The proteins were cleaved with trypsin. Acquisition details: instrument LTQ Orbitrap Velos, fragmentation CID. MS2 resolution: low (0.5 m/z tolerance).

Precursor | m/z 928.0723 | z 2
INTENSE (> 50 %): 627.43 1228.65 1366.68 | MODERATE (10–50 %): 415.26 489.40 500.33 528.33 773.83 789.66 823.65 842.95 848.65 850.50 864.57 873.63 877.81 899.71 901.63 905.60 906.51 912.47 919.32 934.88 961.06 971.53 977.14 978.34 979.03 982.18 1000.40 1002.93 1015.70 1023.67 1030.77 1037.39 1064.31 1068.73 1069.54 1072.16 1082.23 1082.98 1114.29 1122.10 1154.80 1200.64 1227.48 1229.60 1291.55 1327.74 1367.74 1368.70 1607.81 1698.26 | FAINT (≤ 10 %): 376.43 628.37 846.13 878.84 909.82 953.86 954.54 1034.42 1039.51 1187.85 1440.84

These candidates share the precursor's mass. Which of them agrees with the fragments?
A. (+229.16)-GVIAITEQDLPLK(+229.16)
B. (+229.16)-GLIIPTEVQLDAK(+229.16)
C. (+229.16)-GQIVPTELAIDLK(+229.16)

C, that is, (+229.16)-GQIVPTELAIDLK(+229.16). A count of matched b and y ions gives 3 for A, 3 for B and 12 for C.

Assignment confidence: secure, 99%
Peak labels:
  1228.65 y(9)
  627.43 b(4)
  1366.68 b(11)
  489.40 y(2)
  415.26 b(2)
  528.33 b(3)
  919.32 precursor-H2O++
  500.33 a(3)
  1229.60 y(9) iso1
  1327.74 y(10)
  1367.74 b(11) iso1
  1030.77 y(7)
  901.63 y(6)
  954.54 b(7)
  628.37 b(4) iso1
  1440.84 y(11)